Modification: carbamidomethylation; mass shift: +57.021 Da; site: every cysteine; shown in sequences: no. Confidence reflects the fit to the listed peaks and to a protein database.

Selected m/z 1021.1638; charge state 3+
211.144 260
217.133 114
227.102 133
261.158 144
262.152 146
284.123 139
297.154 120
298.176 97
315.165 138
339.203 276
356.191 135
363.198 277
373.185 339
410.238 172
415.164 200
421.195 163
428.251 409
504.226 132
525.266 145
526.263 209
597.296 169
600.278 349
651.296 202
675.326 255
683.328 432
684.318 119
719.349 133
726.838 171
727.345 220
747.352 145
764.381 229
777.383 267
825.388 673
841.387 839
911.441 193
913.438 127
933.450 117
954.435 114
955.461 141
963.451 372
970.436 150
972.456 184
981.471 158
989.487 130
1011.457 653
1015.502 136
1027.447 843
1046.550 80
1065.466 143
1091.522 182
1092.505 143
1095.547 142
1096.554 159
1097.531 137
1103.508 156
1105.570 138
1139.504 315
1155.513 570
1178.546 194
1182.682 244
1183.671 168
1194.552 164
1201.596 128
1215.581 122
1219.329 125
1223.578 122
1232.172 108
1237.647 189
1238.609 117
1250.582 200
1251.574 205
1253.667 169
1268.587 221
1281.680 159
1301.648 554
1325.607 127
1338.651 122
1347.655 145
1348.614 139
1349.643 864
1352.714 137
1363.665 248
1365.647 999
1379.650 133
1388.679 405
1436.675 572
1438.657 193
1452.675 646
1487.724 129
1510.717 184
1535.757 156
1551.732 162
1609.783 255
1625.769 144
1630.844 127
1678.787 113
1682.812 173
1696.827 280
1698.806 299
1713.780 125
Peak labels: y2 at 262.152; y3 at 363.198; y4 at 526.263; y5 at 597.296; y7 at 841.387; y7^2 at 421.195; y8 at 970.436; y9 at 1027.447; y10 at 1155.513; y11 at 1268.587; y12 at 1365.647; y12^2 at 683.328; y13 at 1452.675; y13^2 at 726.838; y14 at 1551.732; y15 at 1698.806; y23^2 at 1325.607; y25^2 at 1438.657; b6 at 600.278; b9 at 972.456; b10 at 1103.508; b11 at 1250.582; b12 at 1363.665; b13 at 1510.717; b14 at 1609.783; b15 at 1696.827; y7-CH4SO at 777.383; y9-CH4SO at 963.451; y11-NH3 at 1251.574; y12-CH4SO at 1301.648; y12-H2O at 1347.655; y12-NH3 at 1348.614; y13-CH4SO at 1388.679; b9-H2O at 954.435; b13-NH3^2 at 747.352; b15-H2O at 1678.787; parent-NH3^3 at 1015.502; internal-PI at 211.144; internal-PE at 227.102; internal-FI at 261.158; internal-PEG at 284.123; internal-SPI at 298.176; internal-PIQ at 339.203; internal-PFQ at 373.185; internal-PEGM at 415.164; internal-MPFQ at 504.226; internal-PIQGE at 525.266; internal-PFQMF at 651.296; internal-PFQMFI at 764.381; y13^2 isotope at 727.345
Shortlist:
#1 GKPEGMPFQMFIFVSPIQGEPM(ox)AYTSR, firm, 98%
Modified residues: oxidation on M22
Elemental formula: C139H209N33O39S3
Precursor mass error: +4.8 ppm
Protein: Uncharacterized protein (100118565, A0A7M6UW47)
Protein's organism: Nasonia vitripennis

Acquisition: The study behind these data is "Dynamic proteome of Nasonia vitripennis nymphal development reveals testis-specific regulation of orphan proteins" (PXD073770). The sample was taken from Nasonia vitripennis. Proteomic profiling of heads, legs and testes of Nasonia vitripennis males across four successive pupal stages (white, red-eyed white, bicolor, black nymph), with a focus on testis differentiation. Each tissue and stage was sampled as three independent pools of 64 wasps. The proteins were cleaved with trypsin. Recorded on Q Exactive HF.